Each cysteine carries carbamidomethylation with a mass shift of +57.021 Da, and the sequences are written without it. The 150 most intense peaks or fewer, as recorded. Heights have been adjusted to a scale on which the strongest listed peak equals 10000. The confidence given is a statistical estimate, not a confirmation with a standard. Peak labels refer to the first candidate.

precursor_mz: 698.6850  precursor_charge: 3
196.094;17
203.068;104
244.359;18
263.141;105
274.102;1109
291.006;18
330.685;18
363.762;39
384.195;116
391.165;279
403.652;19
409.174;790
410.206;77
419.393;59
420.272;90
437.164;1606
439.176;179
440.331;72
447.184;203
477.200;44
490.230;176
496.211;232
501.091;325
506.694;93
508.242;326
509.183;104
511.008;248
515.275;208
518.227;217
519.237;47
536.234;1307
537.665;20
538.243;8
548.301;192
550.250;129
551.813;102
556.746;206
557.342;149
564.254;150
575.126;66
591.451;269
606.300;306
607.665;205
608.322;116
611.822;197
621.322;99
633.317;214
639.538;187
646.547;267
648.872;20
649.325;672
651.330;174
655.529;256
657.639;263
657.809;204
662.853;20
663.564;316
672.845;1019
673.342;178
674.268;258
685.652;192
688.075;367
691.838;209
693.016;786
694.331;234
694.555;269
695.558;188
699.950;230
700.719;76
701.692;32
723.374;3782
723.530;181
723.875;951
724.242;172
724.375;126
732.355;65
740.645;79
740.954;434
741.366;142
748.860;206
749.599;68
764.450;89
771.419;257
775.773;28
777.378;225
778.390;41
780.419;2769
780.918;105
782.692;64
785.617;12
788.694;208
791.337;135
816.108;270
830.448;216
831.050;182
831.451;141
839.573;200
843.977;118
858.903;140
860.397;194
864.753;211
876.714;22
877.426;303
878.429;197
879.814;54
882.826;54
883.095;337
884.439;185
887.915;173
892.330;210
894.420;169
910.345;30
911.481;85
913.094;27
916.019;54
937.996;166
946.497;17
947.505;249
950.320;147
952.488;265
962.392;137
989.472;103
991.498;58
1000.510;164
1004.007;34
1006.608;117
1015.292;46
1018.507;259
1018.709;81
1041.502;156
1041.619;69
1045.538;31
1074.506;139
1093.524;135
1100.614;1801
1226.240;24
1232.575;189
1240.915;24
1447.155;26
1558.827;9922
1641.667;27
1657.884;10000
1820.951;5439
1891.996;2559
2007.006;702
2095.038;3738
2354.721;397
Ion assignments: y9 at 1100.614 | y10^2 +D at 608.322 | y11^2 +E at 672.845 | y12^2 +T at 723.374 | y13 +I at 1558.827 | y14 +V at 1657.884 | y15 +Y at 1820.951 | y16 +A at 1891.996 | y16^2 at 946.497 | y17 +D at 2007.006 | y17^2 at 1004.007 | b2 +SD at 203.068 | b3 +A at 274.102 | b4 +Y at 437.164 | b5 +V at 536.234 | b6 +I at 649.325 | y3-NH3 at 384.195 | y16-NH3^2 at 937.996 | b5-H2O at 518.227 | b7-H2O at 732.355 | a5 at 508.242 | a6 at 621.322 | p-NH3^3 at 693.016 | int TEDY at 509.183 | y11^2 13C at 673.342 | y12^2 13C at 723.875 | y12^2 13C2 at 724.375
Proposed sequence: SDAYVITEDYRPVIAPER [99%]
Mods: none | Molecular formula: C93H144N24O31 | Intensity explained: 64% | Bond coverage: 9 of 17 | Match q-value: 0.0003 | Observed mass: 2093.033 Da | Order not fixed by the main ion series: Y10-R18

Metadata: Taxonomy: Phytophthora nicotianae. Sample details: material: zoospore cell body membrane fraction; time: zoospore stage; medium: V8 liquid medium, then 2% water agar for 7 days, zoospores released in water; extract: membrane-enriched (Mem-PER), SDS-PAGE gel band in-gel tryptic digest. Proteins were subjected to digestion with trypsin. Data were collected on timsTOF Pro.